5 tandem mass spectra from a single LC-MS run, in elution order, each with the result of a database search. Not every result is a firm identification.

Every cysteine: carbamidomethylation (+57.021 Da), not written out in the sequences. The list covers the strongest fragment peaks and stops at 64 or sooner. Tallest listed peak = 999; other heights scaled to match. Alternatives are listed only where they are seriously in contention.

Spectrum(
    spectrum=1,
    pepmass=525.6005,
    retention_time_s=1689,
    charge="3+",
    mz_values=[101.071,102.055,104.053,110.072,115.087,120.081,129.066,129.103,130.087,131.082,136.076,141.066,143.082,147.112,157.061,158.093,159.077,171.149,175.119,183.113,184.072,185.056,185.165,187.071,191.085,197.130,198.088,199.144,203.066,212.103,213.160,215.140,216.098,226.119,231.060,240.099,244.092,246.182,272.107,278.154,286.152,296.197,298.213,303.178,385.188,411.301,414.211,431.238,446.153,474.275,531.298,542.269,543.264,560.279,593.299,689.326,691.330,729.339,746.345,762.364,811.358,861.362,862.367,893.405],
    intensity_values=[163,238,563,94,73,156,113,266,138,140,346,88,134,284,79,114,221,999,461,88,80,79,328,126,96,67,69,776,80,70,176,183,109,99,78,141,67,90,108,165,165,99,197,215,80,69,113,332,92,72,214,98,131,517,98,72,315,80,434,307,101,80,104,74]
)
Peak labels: 101.071 (imm. Q), 102.055 (imm. E), 158.093 (y1-NH3), 171.149 (a2), 175.119 (y1), 199.144 (b2), 286.152 (y2-NH3), 298.213 (b3), 303.178 (y2), 411.301 (b4), 414.211 (y3-NH3), 431.238 (y3), 542.269 (y4-H2O), 560.279 (y4), 689.326 (y5), 746.345 (y6)
Best hit: VVVLTNSDGEEQQR isolated at M+1
ID confidence: high, 99%

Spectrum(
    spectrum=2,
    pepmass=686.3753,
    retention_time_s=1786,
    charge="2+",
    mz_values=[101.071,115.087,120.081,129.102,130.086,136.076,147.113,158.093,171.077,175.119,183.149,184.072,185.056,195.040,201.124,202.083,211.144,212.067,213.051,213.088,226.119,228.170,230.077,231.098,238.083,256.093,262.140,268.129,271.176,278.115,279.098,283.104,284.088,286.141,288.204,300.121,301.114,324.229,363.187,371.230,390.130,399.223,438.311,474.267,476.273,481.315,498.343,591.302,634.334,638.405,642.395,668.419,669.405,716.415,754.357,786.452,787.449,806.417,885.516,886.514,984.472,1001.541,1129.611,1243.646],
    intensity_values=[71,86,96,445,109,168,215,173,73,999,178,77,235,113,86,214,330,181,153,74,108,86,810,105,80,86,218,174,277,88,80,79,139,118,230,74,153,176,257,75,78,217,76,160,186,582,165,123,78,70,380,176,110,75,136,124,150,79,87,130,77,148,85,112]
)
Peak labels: 101.071 (imm. Q), 158.093 (y1-NH3), 175.119 (y1), 226.119 (b2-NH3), 271.176 (y2-NH3), 288.204 (y2), 786.452 (y7), 787.449 (y7 iso1), 885.516 (y8), 886.514 (y8 iso1)
Best hit: KNQDVAAVQEIR isolated at M+1
ID confidence: fairly high, 85%

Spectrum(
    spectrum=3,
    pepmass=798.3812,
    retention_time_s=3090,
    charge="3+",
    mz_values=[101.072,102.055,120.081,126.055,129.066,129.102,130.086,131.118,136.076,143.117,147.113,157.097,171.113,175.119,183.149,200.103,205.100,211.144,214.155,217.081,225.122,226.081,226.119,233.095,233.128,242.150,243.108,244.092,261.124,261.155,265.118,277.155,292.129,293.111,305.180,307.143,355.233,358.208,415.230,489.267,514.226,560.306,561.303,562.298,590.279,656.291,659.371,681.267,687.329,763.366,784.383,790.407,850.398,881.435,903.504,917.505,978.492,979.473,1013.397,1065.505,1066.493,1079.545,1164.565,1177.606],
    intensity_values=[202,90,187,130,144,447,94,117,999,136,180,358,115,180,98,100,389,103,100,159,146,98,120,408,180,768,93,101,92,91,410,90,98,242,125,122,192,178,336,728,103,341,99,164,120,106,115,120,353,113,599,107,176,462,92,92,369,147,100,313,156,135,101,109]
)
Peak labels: 101.072 (imm. Q), 120.081 (imm. F), 129.102 (y1-H2O), 130.086 (y1-NH3), 147.113 (y1), 205.100 (a2), 233.095 (b2), 261.155 (y2), 358.208 (y3), 415.230 (y4), 562.298 (y5), 763.366 (y7), 850.398 (y8), 1065.505 (y11), 1164.565 (y12)
Best hit: TMVNGNNLAQNAVGSASSNFGPNK isolated at M+1
ID confidence: low, 60%
Not ruled out: TMVN(deam)GNNLAQNAVGSASSNFGPNK, very low, 20%
Either deamidation, or the instrument picked a heavier isotope.

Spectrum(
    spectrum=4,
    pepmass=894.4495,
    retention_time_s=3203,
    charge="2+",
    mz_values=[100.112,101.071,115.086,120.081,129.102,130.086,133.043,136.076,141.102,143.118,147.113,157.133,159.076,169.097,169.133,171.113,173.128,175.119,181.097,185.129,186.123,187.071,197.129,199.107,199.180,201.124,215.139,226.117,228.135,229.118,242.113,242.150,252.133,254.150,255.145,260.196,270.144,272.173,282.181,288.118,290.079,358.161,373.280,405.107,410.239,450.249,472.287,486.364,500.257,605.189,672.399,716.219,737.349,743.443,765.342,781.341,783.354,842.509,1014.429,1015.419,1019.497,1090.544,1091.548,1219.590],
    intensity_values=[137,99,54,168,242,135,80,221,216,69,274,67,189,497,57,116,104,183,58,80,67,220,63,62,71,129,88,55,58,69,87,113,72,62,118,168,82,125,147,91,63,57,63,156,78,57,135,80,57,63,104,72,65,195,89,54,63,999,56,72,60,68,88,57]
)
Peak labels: 101.071 (imm. Q), 129.102 (y1-H2O), 130.086 (y1-NH3), 133.043 (imm. C(cam)), 147.113 (y1), 159.076 (a2), 187.071 (b2), 260.196 (y2), 288.118 (b3), 373.280 (y3), 486.364 (y4), 1019.497 (y8), 1090.544 (y9), 1091.548 (y9 iso1)
Best hit: DATPALQAECEDIIIK isolated at M+1
ID confidence: fairly high, 95%

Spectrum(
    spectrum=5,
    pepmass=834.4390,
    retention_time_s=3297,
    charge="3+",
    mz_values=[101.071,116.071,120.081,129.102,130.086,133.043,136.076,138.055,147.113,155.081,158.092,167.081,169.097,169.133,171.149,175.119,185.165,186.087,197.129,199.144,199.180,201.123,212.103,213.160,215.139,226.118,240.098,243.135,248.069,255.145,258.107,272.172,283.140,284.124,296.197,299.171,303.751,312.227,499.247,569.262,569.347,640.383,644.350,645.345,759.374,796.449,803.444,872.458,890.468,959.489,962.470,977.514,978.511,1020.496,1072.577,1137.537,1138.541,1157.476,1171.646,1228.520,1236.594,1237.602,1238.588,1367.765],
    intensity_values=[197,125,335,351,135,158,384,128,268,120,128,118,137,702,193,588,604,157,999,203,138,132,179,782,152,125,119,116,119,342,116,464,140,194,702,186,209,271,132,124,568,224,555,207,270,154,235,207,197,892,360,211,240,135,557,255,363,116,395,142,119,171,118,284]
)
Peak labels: 133.043 (imm. C(cam)), 136.076 (imm. Y), 158.092 (y1-NH3), 175.119 (y1), 185.165 (a2), 213.160 (b2), 255.145 (y2-NH3), 272.172 (y2), 283.140 (int. NPA), 299.171 (int. NAL), 312.227 (b3), 569.262 (y10(2+)), 569.347 (y5), 640.383 (y6), 759.374 (y14-NH3(2+)), 803.444 (y7), 872.458 (y8-H2O), 890.468 (y8), 959.489 (y18(2+)), 977.514 (y9), 978.511 (y9 iso1), 1137.537 (y10), 1138.541 (y10 iso1), 1236.594 (y11), 1237.602 (y11 iso1)
Best hit: VLVVGNPANTNALVCSSYAPSIPR isolated at M+2
ID confidence: fairly high, 90%
Not ruled out: VLVVGN(deam)PANTNALVCSSYAPSIPR isolated at M+1, very low, 5%
Either deamidation, or the instrument picked a heavier isotope.

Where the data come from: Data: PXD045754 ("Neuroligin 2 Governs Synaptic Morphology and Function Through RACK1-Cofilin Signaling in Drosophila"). The sample under study is from Drosophila melanogaster. Pull-down of protein complexes from Drosophila adult head lysates with GFP-Trap agarose or GST antibody plus Protein A/G agarose; trypsin digestion; LC-MS/MS on Q Exactive; searched against UniProt Drosophila proteins. Experimental condition: extract: affinity pull-down. Digestion protease: trypsin. For these measurements the instrument was Q Exactive and fragmentation was done by HCD.